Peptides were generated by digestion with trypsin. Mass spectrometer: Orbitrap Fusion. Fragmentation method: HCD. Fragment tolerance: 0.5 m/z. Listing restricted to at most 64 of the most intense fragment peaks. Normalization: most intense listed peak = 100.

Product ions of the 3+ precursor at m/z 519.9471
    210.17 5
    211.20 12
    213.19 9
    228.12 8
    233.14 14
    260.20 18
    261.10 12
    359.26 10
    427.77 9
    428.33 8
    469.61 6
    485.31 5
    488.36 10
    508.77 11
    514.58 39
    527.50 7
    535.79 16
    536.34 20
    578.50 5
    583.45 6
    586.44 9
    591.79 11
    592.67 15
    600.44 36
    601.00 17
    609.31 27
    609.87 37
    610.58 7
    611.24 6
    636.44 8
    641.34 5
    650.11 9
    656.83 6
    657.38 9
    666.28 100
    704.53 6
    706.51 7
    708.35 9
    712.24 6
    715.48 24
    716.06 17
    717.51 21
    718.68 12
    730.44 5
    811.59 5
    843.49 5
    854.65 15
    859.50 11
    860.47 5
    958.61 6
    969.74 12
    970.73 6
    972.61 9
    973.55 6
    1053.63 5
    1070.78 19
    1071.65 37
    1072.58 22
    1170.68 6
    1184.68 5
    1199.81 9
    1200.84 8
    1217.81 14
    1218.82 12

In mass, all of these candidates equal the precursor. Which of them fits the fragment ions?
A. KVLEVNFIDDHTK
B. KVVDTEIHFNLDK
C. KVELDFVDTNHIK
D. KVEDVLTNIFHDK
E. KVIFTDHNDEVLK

The answer is KVIFTDHNDEVLK, option E.

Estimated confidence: confident
Identified fragments:
mz,ion
260.20,y2
359.26,y6++ or y3
427.77,y7++ or b11-H2O+++
469.61,b8-H2O++
485.31,y8++
488.36,y4 or b4
535.79,y9++ or b9++
586.44,y5-NH3
600.44,b10++
609.31,y10++
650.11,b11++
666.28,y11++
704.53,b6
715.48,y12++
717.51,y6
718.68,y6 M+1
854.65,y7
969.74,y8
970.73,y8 M+1
1070.78,b9 or y9
1199.81,b10
1200.84,b10 M+1
1217.81,y10
1218.82,y10 M+1